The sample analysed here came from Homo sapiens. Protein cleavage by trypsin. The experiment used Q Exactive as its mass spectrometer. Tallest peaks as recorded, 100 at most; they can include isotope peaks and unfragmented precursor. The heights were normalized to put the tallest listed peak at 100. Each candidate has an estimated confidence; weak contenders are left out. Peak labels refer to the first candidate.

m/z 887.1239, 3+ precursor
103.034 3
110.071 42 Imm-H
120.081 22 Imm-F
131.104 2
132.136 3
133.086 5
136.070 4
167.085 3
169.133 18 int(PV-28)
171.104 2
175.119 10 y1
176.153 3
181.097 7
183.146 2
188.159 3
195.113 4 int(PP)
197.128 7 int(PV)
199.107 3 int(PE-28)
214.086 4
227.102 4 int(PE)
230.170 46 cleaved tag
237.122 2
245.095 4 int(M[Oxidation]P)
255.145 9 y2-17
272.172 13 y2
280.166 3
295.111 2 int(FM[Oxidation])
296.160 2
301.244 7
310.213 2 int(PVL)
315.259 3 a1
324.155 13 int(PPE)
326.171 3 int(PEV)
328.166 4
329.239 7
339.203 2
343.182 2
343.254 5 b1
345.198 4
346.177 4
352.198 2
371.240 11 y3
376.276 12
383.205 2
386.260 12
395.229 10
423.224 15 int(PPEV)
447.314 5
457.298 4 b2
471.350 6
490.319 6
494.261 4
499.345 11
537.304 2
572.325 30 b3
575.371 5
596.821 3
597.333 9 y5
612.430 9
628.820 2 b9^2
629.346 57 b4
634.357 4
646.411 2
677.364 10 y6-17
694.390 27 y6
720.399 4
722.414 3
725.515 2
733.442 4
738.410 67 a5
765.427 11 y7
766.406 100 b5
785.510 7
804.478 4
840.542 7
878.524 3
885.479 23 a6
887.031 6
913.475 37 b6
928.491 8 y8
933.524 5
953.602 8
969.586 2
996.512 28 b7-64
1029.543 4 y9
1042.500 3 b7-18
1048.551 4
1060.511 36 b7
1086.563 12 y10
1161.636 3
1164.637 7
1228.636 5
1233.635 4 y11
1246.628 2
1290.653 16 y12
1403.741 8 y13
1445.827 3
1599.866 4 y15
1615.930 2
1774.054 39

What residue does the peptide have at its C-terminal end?
Arginine, R.

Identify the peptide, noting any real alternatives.
  [TMT6plex]-LNDGHFM[Oxidation]PVLGFGTYAPPEVPR (very high)